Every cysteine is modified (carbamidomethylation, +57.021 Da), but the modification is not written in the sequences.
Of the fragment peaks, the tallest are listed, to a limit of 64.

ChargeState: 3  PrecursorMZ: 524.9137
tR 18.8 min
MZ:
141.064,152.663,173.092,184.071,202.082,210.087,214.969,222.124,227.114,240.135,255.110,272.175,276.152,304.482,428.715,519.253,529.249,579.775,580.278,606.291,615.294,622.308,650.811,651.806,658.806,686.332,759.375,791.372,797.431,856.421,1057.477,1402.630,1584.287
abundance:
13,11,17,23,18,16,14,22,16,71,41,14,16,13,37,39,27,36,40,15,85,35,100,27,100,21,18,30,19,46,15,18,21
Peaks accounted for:
622.308 → y5
759.375 → y6
856.421 → y7
428.715 → y7^2
529.249 → y9^2
579.775 → y10^2
615.294 → y11^2
650.811 → y12^2
686.332 → y13^2
202.082 → b3
606.291 → y11-18^2
184.071 → b3-18
255.110 → b4-18
173.092 → int(AT)
580.278 → y10^2 isotope
Top hit: GGSAAATSNPHHD[-18.0106]NVR, probability 0.85
Molecular formula: C63H97N25O23
Theoretical neutral mass: 1571.7189 Da
Precursor mass error: +0.2 ppm
Bonds covered: 8 of 15
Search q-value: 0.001
Organism: Homo sapiens

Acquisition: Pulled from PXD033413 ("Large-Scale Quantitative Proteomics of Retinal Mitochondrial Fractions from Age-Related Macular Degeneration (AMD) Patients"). Sample species: Homo sapiens. Proteins were digested with trypsin. The instrument used was Orbitrap Fusion Lumos.